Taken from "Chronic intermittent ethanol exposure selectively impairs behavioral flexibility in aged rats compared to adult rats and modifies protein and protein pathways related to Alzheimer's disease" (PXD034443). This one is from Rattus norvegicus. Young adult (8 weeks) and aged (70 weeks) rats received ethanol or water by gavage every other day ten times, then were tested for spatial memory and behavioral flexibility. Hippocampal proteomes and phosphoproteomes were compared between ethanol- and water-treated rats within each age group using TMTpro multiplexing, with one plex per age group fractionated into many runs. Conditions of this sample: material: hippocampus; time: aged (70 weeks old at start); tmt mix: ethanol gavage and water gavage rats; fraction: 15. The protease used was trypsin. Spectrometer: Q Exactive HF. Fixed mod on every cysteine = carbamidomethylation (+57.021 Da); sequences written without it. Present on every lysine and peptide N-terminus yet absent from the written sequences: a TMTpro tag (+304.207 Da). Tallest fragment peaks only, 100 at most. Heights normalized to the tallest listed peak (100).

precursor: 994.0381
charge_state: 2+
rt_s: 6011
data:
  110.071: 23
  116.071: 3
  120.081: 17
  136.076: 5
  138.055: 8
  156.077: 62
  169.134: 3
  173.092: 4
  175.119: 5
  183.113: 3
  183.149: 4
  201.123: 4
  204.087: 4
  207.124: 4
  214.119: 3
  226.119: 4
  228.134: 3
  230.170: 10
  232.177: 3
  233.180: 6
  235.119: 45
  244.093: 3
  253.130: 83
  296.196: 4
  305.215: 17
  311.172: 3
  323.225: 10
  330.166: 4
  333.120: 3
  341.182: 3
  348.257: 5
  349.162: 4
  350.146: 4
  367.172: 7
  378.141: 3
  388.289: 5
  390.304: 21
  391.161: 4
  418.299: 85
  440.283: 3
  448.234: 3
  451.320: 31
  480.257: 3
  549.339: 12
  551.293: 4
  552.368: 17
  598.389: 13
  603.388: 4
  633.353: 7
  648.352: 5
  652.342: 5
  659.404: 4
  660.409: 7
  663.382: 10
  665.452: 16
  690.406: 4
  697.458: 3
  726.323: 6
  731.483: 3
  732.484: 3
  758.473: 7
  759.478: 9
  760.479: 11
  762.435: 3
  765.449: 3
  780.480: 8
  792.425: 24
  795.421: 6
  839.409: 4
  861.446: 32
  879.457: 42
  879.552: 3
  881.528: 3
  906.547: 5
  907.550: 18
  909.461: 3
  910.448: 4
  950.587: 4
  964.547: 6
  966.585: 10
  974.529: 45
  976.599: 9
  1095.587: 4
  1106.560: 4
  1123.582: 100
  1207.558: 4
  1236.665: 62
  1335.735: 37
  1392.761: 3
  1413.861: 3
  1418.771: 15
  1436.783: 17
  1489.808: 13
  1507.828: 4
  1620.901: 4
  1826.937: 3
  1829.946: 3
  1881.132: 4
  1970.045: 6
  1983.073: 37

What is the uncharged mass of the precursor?
Result 1986.062 Da; calc: (m/z − 1.00728) × 2.

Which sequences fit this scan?
LMNESLMLVTALNPH
Est. probability: 99%
Runners-up: none in contention

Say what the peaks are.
{"y1": 156.077, "y2": 253.130, "y3": 367.172, "y4": 480.257, "y5": 551.293, "y6": 652.342, "b1": 418.299, "b2": 549.339, "b3": 663.382, "b4": 792.425, "b5": 879.457, "b7": 1123.582, "b8": 1236.665, "b9": 1335.735, "b10": 1436.783, "b11": 1507.828, "b12": 1620.901, "y2-H2O": 235.119, "y3-H2O": 349.162, "y3-NH3": 350.146, "b5-H2O": 861.446, "b6-H2O": 974.529, "b7-NH3": 1106.560, "b10-H2O": 1418.771, "b11-H2O": 1489.808, "a1": 390.304, "a7": 1095.587, "int(TA)": 173.092, "int(SL-H2O)": 183.113, "int(SL)": 201.123, "int(LN)": 228.134, "int(NE)": 244.093, "int(ESL)": 330.166, "imm(H)": 110.071, "cleaved tag": 305.215}

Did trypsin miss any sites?
Zero missed sites.

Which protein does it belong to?
Fumarate hydratase, mitochondrial (Fh, P14408), residues 445 to 459.

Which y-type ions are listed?
y1, y2, y3, y4, y5 and y6.